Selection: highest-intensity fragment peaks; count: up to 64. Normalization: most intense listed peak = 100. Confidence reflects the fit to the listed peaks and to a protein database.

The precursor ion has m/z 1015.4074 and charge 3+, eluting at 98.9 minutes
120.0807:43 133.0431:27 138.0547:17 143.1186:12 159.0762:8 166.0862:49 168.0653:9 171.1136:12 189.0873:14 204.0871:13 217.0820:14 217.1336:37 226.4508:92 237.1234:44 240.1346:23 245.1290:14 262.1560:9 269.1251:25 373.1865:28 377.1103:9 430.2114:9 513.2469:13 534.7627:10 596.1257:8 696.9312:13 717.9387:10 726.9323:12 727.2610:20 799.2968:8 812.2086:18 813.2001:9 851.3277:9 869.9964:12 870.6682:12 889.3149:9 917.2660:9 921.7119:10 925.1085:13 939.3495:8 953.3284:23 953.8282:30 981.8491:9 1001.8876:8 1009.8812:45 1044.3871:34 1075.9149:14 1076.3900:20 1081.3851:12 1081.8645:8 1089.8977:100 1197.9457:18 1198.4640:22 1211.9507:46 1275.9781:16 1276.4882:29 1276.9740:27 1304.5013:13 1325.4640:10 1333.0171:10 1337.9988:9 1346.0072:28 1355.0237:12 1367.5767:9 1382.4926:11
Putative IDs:
  SEC(cam)C(cam)C(cam)DGGRGWGPHC(cam)EIC(cam)PFQGTVAF (confidence 99%)
Modifications: carbamidomethylation on C3, carbamidomethylation on C4, carbamidomethylation on C5, carbamidomethylation on C15 and carbamidomethylation on C18
Chemical formula: C126H182N38O41S5
Share of listed intensity explained: 50%
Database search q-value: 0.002
Peak annotations: y1 166.0862; y2 237.1234; b2 217.0820; b3 377.1103; b6 812.2086; b11 1325.4640; b12 1382.4926; b16(2+) 953.3284; b17(2+) 1009.8812; b18(2+) 1089.8977; b20(2+) 1211.9507; b21(2+) 1275.9781; b22(2+) 1304.5013; b23(2+) 1355.0237; b18-NH3(2+) 1081.3851; b23-H2O(2+) 1346.0072; a2 189.0873; int PFQ 373.1865; int PFQG 430.2114; int C(cam)C(cam)C(cam)D 596.1257; immonium F 120.0807; immonium C(cam) 133.0431; b16(2+) iso1 953.8282; b21(2+) iso1 1276.4882

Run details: The sample under study is from Homo sapiens. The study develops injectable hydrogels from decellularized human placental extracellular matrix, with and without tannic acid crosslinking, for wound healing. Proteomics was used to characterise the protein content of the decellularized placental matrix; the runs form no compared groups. Protease used: trypsin. Mass spectrometer: Orbitrap Exploris 480.